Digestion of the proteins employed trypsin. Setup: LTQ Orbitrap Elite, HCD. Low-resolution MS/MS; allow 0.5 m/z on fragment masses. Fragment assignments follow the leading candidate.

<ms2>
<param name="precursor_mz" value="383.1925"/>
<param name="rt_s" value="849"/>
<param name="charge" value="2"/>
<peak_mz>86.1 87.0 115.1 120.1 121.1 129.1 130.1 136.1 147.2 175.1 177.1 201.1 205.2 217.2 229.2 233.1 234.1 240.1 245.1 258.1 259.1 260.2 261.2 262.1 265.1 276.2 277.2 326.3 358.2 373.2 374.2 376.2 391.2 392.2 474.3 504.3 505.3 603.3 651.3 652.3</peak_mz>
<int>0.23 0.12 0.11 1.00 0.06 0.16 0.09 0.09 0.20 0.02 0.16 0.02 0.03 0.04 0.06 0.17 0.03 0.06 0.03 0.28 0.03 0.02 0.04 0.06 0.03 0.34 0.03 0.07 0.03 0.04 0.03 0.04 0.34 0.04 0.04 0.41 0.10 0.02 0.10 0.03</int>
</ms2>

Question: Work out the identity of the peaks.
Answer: 147.2 -> y1, 276.2 -> y2, 391.2 -> y3, 504.3 -> y4, 651.3 -> y5, 326.3 -> y5^2+, 115.1 -> b2, 262.1 -> b3, 129.1 -> y1-H2O, 258.1 -> y2-H2O, 373.2 -> y3-H2O, 245.1 -> b3-NH3, 86.1 -> L/I immonium, 120.1 -> F immonium, 392.2 -> y3 isotope, 505.3 -> y4 isotope, 652.3 -> y5 isotope

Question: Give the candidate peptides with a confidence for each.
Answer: GGFIDEK (confidence 99%)